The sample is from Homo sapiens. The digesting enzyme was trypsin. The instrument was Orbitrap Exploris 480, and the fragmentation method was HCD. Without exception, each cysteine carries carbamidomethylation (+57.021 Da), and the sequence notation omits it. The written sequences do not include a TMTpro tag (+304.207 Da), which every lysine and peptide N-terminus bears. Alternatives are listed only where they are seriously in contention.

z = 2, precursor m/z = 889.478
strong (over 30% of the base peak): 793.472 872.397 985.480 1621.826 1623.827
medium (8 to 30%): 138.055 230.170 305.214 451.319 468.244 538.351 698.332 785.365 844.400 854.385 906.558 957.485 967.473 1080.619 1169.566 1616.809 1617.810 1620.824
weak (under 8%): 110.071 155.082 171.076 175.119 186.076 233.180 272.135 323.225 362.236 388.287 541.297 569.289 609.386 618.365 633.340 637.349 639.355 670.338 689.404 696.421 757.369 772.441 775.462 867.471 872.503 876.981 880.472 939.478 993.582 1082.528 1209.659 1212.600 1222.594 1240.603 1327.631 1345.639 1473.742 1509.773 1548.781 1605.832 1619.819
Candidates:
1. M[Dioxidation]TESSLPSASK	90%
Mods: dioxidation on M1
Monoisotopic mass: 1776.9425 Da
Intensity explained: 64%
Backbone bonds with an ion: 10 of 10
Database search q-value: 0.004
Measured neutral mass: 1776.941 Da
Peaks accounted for: 451.319 (y1); 538.351 (y2); 609.386 (y3); 696.421 (y4); 793.472 (y5); 906.558 (y6); 993.582 (y7); 1080.619 (y8); 1209.659 (y9); 468.244 (b1); 569.289 (b2); 698.332 (b3); 785.365 (b4); 872.397 (b5); 985.480 (b6); 1082.528 (b7); 1169.566 (b8); 1240.603 (b9); 1327.631 (b10); 775.462 (y5-H2O); 854.385 (b5-H2O); 967.473 (b6-H2O); 1222.594 (b9-H2O); 541.297 (a2); 670.338 (a3); 757.369 (a4); 844.400 (a5); 957.485 (a6); 1212.600 (a9); 880.472 (p-H2O++); 305.214 (tag ion)